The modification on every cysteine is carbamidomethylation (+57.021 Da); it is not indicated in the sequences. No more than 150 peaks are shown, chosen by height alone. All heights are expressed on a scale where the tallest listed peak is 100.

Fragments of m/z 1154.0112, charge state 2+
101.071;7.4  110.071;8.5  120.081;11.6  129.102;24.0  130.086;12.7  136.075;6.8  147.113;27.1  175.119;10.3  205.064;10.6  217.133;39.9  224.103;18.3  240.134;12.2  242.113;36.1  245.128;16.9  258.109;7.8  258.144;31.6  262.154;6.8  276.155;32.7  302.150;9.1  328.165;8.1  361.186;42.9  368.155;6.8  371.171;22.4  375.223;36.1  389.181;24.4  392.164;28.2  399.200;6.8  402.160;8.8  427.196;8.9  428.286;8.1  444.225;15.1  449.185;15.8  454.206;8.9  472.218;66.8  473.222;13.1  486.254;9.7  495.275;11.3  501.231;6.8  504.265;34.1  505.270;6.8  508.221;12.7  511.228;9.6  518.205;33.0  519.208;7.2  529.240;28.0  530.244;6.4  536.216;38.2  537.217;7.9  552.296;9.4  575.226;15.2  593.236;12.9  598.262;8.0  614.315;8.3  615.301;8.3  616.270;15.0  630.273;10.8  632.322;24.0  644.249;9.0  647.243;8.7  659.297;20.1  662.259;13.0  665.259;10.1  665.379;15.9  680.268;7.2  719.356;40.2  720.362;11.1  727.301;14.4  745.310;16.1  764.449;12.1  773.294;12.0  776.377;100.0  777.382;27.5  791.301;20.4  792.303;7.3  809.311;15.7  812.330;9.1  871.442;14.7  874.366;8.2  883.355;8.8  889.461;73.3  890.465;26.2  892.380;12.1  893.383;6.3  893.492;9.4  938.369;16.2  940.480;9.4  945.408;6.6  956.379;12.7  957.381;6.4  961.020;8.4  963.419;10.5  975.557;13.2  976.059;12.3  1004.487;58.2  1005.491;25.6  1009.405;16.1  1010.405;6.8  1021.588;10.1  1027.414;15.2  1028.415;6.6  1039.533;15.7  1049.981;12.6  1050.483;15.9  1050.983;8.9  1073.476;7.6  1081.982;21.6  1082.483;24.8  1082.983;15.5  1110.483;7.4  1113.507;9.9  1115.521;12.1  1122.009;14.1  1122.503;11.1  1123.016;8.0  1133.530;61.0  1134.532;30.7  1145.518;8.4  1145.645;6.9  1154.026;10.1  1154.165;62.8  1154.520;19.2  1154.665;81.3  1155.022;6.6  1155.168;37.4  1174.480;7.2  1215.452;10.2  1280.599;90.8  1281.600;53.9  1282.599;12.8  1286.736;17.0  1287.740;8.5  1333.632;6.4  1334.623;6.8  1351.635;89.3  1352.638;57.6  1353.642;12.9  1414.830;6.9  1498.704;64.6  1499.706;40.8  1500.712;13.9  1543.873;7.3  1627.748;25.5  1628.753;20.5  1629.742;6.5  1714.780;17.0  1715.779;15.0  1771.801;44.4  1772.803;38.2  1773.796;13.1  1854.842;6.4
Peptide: SGPFM[Oxidation]GSEFAFEDLGSQEVEK
Probability: 0.99
Modified residues: oxidation on M5
Mass error: +1.3 ppm
Precursor neutral mass: 2306.008 Da
Peak labels:
- 101.071: immonium Q
- 120.081: immonium F
- 129.102: y1-18
- 130.086: y1-17
- 147.113: y1
- 205.064: M[Oxidation]G internal
- 217.133: PF-28 internal
- 224.103: b3-18
- 242.113: b3
- 245.128: PF internal
- 258.109: QE internal
- 258.144: y2-18
- 276.155: y2
- 302.150: GPF internal
- 361.186: a4
- 371.171: b4-18
- 375.223: y3
- 389.181: b4
- 392.164: PFM[Oxidation] internal
- 402.160: GSQE internal
- 449.185: GPFM[Oxidation] internal
- 472.218: b5-64
- 473.222: b5-64 13C
- 486.254: y4-18
- 504.265: y4
- 505.270: y4 13C
- 508.221: a5
- 518.205: b5-18
- 519.208: b5-18 13C
- 529.240: b6-64
- 530.244: b6-64 13C
- 536.216: b5
- 537.217: b5 13C
- 575.226: b6-18
- 593.236: b6
- 614.315: y5-18
- 615.301: y5-17
- 616.270: b7-64
- 632.322: y5
- 662.259: b7-18
- 665.259: PFM[Oxidation]GSE internal
- 680.268: b7
- 719.356: y6
- 720.362: y6 13C
- 745.310: b8-64
- 776.377: y7
- 777.382: y7 13C
- 791.301: b8-18
- 792.303: b8-18 13C
- 809.311: b8
- 871.442: y8-18
- 889.461: y8
- 890.465: y8 13C
- 892.380: b9-64
- 893.383: b9-64 13C
- 938.369: b9-18
- 956.379: b9
- 957.381: b9 13C
- 963.419: b10-64
- 1004.487: y9
- 1005.491: y9 13C
- 1009.405: b10-18
- 1010.405: b10-18 13C
- 1027.414: b10
- 1028.415: b10 13C
- 1049.981: y19-64^2+
- 1050.483: y19-64^2+ 13C
- 1050.983: y19-64^2+ 13C2
- 1081.982: y19^2+
- 1082.483: y19^2+ 13C
- 1082.983: y19^2+ 13C2
- 1110.483: y20^2+
- 1115.521: y10-18
- 1122.009: precursor-64^2+
- 1122.503: precursor-64^2+ 13C
- 1133.530: y10
- 1134.532: y10 13C
- 1174.480: b11
- 1280.599: y11
- 1281.600: y11 13C
- 1282.599: y11 13C2
- 1333.632: y12-18
- 1351.635: y12
- 1352.638: y12 13C
- 1353.642: y12 13C2
- 1498.704: y13
- 1499.706: y13 13C
- 1500.712: y13 13C2
- 1627.748: y14
- 1628.753: y14 13C
- 1629.742: y14 13C2
- 1714.780: y15
- 1715.779: y15 13C
- 1771.801: y16
- 1772.803: y16 13C
- 1773.796: y16 13C2
- 1854.842: y17-64

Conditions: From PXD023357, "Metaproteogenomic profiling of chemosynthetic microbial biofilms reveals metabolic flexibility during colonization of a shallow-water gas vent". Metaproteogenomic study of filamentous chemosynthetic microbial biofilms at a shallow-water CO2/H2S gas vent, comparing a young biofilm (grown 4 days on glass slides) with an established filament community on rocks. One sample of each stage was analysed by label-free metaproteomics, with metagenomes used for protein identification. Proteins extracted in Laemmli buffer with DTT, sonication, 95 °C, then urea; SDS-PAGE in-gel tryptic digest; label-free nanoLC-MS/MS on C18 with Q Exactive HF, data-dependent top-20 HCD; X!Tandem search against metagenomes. Cleavage enzyme: trypsin.